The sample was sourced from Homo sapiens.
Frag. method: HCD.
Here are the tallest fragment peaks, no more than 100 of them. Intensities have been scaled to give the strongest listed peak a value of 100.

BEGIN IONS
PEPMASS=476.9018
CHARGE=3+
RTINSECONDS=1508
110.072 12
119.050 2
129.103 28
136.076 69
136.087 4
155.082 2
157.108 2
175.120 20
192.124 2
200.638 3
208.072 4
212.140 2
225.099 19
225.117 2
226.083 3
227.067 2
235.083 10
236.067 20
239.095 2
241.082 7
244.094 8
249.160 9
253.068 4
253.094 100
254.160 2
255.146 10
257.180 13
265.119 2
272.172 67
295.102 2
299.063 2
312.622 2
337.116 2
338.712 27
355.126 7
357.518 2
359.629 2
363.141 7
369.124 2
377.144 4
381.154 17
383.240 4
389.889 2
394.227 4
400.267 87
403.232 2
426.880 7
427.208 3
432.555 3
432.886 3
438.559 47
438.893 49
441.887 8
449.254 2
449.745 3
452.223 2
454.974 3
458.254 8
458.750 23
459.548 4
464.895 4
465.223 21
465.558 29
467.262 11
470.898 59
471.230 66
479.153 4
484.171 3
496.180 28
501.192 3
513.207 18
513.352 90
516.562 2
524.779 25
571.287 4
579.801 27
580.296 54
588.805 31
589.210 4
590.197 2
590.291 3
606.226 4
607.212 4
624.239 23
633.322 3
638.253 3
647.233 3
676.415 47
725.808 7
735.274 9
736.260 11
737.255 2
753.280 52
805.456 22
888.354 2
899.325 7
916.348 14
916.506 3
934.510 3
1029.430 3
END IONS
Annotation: 175.12 (y1), 272.17 (y2), 400.27 (y3), 200.64 (y3^2), 513.35 (y4), 257.18 (y4^2), 676.42 (y5), 338.71 (y5^2), 805.46 (y6), 403.23 (y6^2), 467.26 (y7^2), 524.78 (y8^2), 588.81 (y9^2), 438.56 (y10^3), 253.09 (b2), 381.15 (b3), 496.18 (b4), 624.24 (b5), 312.62 (b5^2), 753.28 (b6), 377.14 (b6^2), 916.35 (b7), 1029.43 (b8), 157.11 (y1-H2O), 254.16 (y2-H2O), 255.15 (y2-NH3), 383.24 (y3-NH3), 192.12 (y3-NH3^2), 394.23 (y6-H2O^2), 458.25 (y7-H2O^2), 458.75 (y7-NH3^2), 579.80 (y9-H2O^2), 580.30 (y9-NH3^2), 235.08 (b2-H2O), 363.14 (b3-H2O), 479.15 (b4-NH3), 606.23 (b5-H2O), 607.21 (b5-NH3), 735.27 (b6-H2O), 736.26 (b6-NH3), 899.33 (b7-NH3), 225.10 (a2), 888.35 (a7), 470.90 (p-H2O^3), 471.23 (p-NH3^3), 244.09 (internal-QD), 501.19 (internal-QDQE), 110.07 (immonium H), 136.08 (immonium Y), 438.89 (y10^3 M+1)
Match: DHQDQEYIKPR
Estimated confidence: confident
Not ruled out: none
PTMs: none; Molecular formula: C61H93N19O21; Precursor mass error: +3.0 ppm; Cleavages seen: 10 of 10